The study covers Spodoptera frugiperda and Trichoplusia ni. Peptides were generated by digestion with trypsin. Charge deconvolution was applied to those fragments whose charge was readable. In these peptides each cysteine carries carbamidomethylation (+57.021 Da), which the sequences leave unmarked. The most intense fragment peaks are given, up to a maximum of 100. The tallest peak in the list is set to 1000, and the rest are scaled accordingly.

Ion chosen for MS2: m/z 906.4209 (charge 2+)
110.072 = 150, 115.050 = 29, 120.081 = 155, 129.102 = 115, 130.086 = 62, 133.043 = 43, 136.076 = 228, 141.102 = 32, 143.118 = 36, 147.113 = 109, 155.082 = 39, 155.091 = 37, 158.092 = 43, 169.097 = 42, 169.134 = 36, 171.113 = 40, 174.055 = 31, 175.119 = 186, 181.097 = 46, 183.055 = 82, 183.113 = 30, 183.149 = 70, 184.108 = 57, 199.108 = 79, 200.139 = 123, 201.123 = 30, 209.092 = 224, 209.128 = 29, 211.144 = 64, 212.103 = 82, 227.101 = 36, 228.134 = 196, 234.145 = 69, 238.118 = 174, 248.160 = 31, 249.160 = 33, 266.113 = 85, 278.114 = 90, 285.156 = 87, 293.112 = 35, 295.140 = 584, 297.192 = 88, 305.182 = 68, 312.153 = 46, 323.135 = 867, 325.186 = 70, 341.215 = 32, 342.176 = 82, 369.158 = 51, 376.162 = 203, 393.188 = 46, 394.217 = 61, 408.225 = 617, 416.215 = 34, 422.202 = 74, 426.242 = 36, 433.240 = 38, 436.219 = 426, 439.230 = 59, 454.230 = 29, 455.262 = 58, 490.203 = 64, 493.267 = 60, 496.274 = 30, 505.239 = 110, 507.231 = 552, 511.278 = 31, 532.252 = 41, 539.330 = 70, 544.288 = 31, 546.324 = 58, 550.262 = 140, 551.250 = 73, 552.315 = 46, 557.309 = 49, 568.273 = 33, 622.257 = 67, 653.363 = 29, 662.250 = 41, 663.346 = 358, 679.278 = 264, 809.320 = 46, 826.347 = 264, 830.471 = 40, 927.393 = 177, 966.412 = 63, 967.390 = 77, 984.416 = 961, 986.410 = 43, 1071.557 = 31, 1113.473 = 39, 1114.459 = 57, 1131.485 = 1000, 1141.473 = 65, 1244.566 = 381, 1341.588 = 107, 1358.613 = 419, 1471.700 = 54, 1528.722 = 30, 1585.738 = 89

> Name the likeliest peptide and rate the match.
#1 EPGGLNLFGTFGDNW[+31.9898]R (highly likely, 90%)

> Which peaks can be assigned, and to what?
115.050 → int GG
120.081 → immonium F
143.118 → int GL-28
155.082 → int PG
158.092 → y1-17
171.113 → int GL
175.119 → y1
199.108 → a2
200.139 → int LN-28
209.092 → b2-18
212.103 → int PGG
227.101 → b2
228.134 → int LN
266.113 → b3-18
285.156 → int GLN
323.135 → b4-18
325.186 → int PGGL
342.176 → int GGLN
376.162 → y2-17
393.188 → y2
436.219 → b5-18
439.230 → int PGGLN
454.230 → b5
490.203 → y3-17
507.231 → y3
550.262 → b6-18
551.250 → b6-17
552.315 → int PGGLNL
568.273 → b6
622.257 → y4
662.250 → y5-17
663.346 → b7-18
679.278 → y5
809.320 → y6-17
826.347 → y6
927.393 → y7
966.412 → y8-18
967.390 → y8-17
984.416 → y8
1113.473 → y9-18
1114.459 → y9-17
1131.485 → y9
1244.566 → y10
1341.588 → y11-17
1358.613 → y11
1471.700 → y12
1528.722 → y13
1585.738 → y14

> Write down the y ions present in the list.
y1, y2, y3, y4, y5, y6, y7, y8, y9, y10, y11, y12, y13 and y14.

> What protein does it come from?
unspecific monooxygenase (LOC118273800, A0A9R0ENH1, Spodoptera frugiperda), residues 113 to 128; number of other genes with the same peptide: 2.